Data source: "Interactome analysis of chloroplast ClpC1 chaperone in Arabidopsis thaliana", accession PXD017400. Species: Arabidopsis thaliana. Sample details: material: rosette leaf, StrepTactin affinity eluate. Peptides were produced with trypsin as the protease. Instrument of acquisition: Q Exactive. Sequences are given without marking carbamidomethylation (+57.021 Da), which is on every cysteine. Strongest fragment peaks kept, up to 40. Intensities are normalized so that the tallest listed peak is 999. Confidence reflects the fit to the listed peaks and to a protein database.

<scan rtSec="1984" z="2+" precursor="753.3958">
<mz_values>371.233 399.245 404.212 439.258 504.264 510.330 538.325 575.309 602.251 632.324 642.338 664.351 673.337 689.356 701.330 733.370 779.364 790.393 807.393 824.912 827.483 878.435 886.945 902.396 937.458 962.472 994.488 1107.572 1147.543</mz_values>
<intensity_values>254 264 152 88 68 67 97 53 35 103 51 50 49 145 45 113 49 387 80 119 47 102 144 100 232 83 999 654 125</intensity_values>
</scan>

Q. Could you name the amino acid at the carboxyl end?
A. Lysine [K].

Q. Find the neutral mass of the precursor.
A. 1504.777 Da. Working: subtract the proton mass 1.00728 from the m/z, then multiply by 2.

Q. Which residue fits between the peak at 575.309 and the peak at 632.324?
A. Measured gap 57.015 versus residue mass 57.021: a match to glycine (G).

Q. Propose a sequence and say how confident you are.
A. AVDIIGFGTGAEVEK - almost certain

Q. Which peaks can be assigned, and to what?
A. 994.488 is y10+ | 1107.572 is y11+ | 790.393 is y8+ | 937.458 is y9+ | 733.370 is y7+ | 632.324 is y6+ | 504.264 is y4+ | 575.309 is y5+

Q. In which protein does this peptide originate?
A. Leucine aminopeptidase 1 (LAP1, P30184), residues 176 to 190; it is shared, with other genes numbering 2.